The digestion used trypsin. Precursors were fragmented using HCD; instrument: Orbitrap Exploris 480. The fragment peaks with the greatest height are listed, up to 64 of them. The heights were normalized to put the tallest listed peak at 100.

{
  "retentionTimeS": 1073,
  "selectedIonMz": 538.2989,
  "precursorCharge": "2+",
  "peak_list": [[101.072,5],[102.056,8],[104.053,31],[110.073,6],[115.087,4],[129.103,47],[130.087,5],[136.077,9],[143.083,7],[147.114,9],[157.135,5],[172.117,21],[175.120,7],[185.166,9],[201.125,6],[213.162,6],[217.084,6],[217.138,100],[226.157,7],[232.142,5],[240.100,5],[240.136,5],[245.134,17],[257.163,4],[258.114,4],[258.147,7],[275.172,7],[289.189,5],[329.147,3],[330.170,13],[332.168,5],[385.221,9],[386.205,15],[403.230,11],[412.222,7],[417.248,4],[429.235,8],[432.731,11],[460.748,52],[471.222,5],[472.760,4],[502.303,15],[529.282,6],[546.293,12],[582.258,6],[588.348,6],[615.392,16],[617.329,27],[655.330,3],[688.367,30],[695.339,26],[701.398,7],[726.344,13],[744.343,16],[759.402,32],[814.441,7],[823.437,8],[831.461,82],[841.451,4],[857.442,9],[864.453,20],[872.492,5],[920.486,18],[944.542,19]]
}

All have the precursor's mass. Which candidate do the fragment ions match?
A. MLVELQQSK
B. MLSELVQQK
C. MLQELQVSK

The answer is B.

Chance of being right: 99%
Assignments: 101.072 immonium Q; 102.056 immonium E; 104.053 immonium M; 129.103 y1-H2O; 130.087 y1-NH3; 147.114 y1; 217.138 a2; 245.134 b2; 257.163 y2-H2O; 258.147 y2-NH3; 275.172 y2; 330.170 LSE internal; 332.168 b3; 385.221 y3-H2O; 386.205 y3-NH3; 403.230 y3; 429.235 SELV internal; 502.303 y4; 529.282 p-H2O²⁺; 615.392 y5; 814.441 y7-NH3; 831.461 y7; 944.542 y8
Probably co-isolated: EKAQESALAAAEQAAK/3 at m/z 539.28, with 289.189 y3; 417.248 y4; 546.293 y5; 617.329 y6; 688.367 y7; 759.402 y8; 857.442 b8; 872.492 y9